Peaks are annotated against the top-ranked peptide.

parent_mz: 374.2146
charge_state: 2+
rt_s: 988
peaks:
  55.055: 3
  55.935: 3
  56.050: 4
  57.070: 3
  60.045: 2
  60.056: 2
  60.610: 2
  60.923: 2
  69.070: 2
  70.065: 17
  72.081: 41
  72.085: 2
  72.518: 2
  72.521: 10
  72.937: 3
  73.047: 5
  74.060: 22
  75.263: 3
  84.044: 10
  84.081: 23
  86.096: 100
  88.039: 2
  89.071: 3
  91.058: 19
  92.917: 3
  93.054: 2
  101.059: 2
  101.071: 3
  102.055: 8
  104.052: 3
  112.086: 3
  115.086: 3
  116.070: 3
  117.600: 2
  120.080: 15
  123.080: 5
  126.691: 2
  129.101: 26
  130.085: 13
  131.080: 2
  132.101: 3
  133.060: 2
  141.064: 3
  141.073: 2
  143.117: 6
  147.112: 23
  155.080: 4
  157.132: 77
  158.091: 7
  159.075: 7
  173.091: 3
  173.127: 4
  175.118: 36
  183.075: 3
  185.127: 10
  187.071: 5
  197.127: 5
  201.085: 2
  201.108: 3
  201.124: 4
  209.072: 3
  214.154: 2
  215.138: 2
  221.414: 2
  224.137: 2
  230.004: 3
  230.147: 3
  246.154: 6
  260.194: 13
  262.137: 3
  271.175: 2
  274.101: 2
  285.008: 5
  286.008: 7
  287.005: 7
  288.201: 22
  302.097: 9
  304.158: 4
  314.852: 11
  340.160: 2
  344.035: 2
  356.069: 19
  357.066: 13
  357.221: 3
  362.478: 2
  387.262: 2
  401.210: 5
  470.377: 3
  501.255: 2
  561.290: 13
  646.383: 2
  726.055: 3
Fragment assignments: imm(S) at 60.045 | a1 at 74.060 | imm(E-H2O) at 84.044 | imm(K-NH3) at 84.081 | imm(L/I) at 86.096 | imm(E) at 102.055 | y1-H2O at 129.101 | y1-NH3 at 130.085 | a2 at 131.080 | b2-H2O at 141.064 | y1 at 147.112 | b2 at 159.075 | y2 at 260.194 | y6 at 646.383
Putative peptide: TGIESLK
Reliability: 0.95
Not ruled out: none close
Modifications: none | Calculated mass: 746.4174 Da | Cleavages seen: 4 of 6 | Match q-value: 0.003 | Organism: Nitrospira moscoviensis | Order taken from the database: I3-S5

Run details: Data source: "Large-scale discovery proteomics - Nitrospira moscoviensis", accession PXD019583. This one is from Nitrospira moscoviensis. The peptides result from digestion with trypsin. Spectra were acquired on Q Exactive.